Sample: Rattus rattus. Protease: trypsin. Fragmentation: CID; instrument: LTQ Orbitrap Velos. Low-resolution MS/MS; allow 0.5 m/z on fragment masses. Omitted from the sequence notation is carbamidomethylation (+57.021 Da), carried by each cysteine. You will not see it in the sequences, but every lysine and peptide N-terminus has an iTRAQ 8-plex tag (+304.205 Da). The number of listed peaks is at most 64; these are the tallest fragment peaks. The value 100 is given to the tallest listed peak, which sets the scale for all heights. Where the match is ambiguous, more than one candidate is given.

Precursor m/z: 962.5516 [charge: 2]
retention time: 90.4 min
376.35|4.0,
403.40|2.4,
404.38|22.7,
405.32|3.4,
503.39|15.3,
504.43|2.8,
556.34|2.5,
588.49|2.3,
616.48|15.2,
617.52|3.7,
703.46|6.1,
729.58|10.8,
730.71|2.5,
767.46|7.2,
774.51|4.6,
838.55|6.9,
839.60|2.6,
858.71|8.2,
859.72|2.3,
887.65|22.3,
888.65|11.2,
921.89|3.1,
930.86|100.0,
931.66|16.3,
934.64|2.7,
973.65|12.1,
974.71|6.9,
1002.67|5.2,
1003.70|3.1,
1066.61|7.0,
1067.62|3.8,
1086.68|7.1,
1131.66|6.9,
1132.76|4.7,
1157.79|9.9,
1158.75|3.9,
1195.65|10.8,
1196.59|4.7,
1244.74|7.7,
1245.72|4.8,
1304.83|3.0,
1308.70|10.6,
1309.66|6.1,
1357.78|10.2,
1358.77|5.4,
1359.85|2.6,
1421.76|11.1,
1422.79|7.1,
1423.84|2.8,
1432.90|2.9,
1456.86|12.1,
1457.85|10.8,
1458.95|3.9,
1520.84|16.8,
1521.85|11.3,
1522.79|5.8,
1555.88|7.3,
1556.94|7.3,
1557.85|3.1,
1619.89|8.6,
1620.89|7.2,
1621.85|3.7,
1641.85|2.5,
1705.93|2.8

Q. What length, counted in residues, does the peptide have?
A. The peptide is 14 residues long.

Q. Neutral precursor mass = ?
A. Neutral mass: 1923.089 Da; formula: (m/z − 1.00728) × 2.

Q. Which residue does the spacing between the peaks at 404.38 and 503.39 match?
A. The spacing of 99.01 matches valine (V), whose residue mass is 99.07.

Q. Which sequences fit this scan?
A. VVLLEDLAFQM[+15.9949]GLR
Confidence: 0.90

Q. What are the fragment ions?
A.
a1: 376.35
b1: 404.38
b1 isotope: 405.32
b2: 503.39
b2 isotope: 504.43
a3: 588.49
b3: 616.48
b3 isotope: 617.52
b4: 729.58
b4 isotope: 730.71
y6: 767.46
y7: 838.55
y7 isotope: 839.60
b5: 858.71
b5 isotope: 859.72
y8-NH3: 934.64
b6: 973.65
b6 isotope: 974.71
y9: 1066.61
y9 isotope: 1067.62
b7: 1086.68
b8: 1157.79
b8 isotope: 1158.75
y10: 1195.65
y10 isotope: 1196.59
b9: 1304.83
y11: 1308.70
y11 isotope: 1309.66
y12: 1421.76
y12 isotope: 1422.79
b10: 1432.90
y13: 1520.84
y13 isotope: 1521.85
b12-NH3: 1619.89
b12-NH3 isotope: 1620.89